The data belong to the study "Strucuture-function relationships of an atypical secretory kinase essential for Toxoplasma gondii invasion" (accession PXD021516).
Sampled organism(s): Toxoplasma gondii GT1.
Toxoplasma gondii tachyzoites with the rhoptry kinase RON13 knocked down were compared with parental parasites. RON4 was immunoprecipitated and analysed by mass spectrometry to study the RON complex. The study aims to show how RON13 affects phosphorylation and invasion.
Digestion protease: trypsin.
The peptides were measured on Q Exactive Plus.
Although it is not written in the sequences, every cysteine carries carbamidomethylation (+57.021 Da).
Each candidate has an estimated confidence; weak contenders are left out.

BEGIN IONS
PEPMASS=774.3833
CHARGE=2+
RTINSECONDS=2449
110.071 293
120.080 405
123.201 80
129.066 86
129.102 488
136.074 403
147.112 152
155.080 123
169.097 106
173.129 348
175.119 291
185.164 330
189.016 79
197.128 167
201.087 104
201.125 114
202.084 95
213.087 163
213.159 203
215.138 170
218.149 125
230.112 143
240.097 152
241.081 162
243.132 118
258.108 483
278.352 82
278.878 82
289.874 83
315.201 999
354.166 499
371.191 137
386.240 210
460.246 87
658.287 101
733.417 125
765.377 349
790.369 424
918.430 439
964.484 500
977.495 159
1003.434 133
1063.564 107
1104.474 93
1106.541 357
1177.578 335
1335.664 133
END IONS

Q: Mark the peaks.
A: 315.20 y3, 354.17 b3-NH3, 129.10 y1-H2O, 258.11 b2, 120.08 Imm-F, 1106.54 y10, 765.38 prec-H2O++, 1177.58 y11, 386.24 y4, 215.14 int. EL-CO, 241.08 b2-NH3, 977.50 y9, 240.10 b2-H2O, 147.11 y1, 230.11 a2, 371.19 b3, 218.15 y2, 733.42 y7, 243.13 int. EL, 201.13 y2-NH3, 169.10 int. AP, 201.09 int. AE

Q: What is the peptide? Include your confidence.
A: QELAEEDSLFAPAK
Chance of being right: 99%
Other candidates: none found

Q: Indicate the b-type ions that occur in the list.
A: b2 and b3.

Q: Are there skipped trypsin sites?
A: No.

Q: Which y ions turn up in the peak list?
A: y1, y2, y3, y4, y7, y9, y10 and y11.